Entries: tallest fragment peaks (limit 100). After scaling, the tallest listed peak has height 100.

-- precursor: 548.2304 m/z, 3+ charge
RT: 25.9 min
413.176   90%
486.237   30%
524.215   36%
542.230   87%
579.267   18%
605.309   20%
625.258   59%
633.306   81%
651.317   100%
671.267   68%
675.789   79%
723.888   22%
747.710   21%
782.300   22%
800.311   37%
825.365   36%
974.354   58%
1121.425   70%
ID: EYTKFC[Propionamide]EEEDAAH [0.90]
PTMs: propionamide on C6; Elemental formula: C70H99N17O27S; Monoisotopic mass: 1641.6617 Da; Mass error: +4.7 ppm; Backbone bonds with an ion: 8 of 12; Precursor neutral mass: 1641.669 Da; Residues whose order the peaks leave open: E1-Y2, D10-H13
Fragment ions: {"413.176": "y(4)", "524.215": "y(5)-H2O", "542.230": "y(5)", "579.267": "internal-KFC[Propionamide]E", "625.258": "y(10)²⁺", "651.317": "b(5)-H2O", "671.267": "y(6)", "675.789": "y(11)²⁺", "782.300": "y(7)-H2O", "800.311": "y(7)", "825.365": "b(6)-H2O", "974.354": "y(8)", "1121.425": "y(9)"}

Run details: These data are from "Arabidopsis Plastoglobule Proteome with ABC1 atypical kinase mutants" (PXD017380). Organism of origin: Arabidopsis thaliana. Recorded for this sample: strain: Col-0; time: 2.5 weeks growth; medium: soil, 16 hour photoperiod. The digest was prepared with trypsin. Data were collected on Q Exactive.